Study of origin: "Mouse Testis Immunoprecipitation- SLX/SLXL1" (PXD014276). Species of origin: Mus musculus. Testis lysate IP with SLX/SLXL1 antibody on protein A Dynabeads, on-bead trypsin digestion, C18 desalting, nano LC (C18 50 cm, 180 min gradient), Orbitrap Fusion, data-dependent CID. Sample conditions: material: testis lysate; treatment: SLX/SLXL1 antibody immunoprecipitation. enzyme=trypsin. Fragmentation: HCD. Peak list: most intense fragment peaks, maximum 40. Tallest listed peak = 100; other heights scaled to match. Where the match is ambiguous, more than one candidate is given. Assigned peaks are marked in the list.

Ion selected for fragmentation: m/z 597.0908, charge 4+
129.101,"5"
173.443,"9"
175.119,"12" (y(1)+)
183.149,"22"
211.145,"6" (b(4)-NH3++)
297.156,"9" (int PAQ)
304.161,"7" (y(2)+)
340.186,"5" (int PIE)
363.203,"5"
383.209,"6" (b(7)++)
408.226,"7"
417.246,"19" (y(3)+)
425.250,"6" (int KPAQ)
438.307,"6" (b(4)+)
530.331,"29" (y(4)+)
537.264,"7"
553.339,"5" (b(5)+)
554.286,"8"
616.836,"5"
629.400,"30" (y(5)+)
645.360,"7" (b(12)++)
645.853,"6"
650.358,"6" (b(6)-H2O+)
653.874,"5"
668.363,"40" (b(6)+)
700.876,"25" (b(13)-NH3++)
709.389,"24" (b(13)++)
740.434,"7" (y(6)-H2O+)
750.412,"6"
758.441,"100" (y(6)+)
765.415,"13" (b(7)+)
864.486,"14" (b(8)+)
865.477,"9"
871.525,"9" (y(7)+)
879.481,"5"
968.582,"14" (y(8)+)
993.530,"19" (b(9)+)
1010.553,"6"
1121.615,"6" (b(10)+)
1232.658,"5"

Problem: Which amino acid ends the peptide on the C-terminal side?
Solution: The residue is arginine (R).

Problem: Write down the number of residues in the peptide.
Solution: Residue count: 21.

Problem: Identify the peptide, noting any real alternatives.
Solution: KPLVDDPVEKPAQPIEVLLER
P(correct): 0.99
Close rivals: none found

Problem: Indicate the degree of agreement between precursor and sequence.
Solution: By calculation the m/z is 597.0902, which means an error of +1.1 ppm.

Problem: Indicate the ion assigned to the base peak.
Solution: The peak at m/z 758.441 comes from y(6)+, that is, the last 6 residues (EVLLER), charge 1+.

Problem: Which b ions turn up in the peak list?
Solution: b4, b5, b6, b7, b8, b9, b10, b12 and b13.

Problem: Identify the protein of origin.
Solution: Vinexin (Sorbs3, Q9R1Z8), residues 315 to 335.